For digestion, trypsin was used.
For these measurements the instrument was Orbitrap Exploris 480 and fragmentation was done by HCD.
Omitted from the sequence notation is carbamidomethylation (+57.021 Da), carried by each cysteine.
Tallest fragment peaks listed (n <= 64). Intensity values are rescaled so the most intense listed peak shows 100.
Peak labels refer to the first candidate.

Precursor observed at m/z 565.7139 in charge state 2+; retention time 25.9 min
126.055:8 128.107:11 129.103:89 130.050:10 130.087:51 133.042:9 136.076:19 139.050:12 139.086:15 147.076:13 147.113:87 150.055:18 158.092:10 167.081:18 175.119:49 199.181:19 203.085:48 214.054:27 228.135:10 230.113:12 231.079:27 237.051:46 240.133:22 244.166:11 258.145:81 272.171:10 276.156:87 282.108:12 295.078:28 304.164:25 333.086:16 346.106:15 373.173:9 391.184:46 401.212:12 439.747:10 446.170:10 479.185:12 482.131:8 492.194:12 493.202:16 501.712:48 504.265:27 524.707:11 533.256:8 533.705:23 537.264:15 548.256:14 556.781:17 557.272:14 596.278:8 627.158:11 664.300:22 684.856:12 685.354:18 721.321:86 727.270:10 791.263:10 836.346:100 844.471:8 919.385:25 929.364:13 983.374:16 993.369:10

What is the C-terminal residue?
The residue is lysine (K).

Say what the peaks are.
147.113	y1 +K
276.156	y2 +E
391.184	y3 +D
504.265	y4 +L
664.300	y5 +C
721.321	y6 +G
836.346	y7 +D
983.374	y8 +M[Oxidation]
492.194	y8(2+)
295.078	b2 +M[Oxidation]M[Oxidation]
627.158	b5 +DGC
129.103	y1-H2O
130.087	y1-NH3
258.145	y2-H2O
373.173	y3-H2O
919.385	y8-CH4SO
231.079	b2-CH4SO
346.106	b3-CH4SO
333.086	internal DGC
446.170	internal DGCL
133.042	C(cam) immonium

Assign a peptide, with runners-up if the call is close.
M[Oxidation]M[Oxidation]DGCLDEK
How sure: firm, 99%
Could also be: -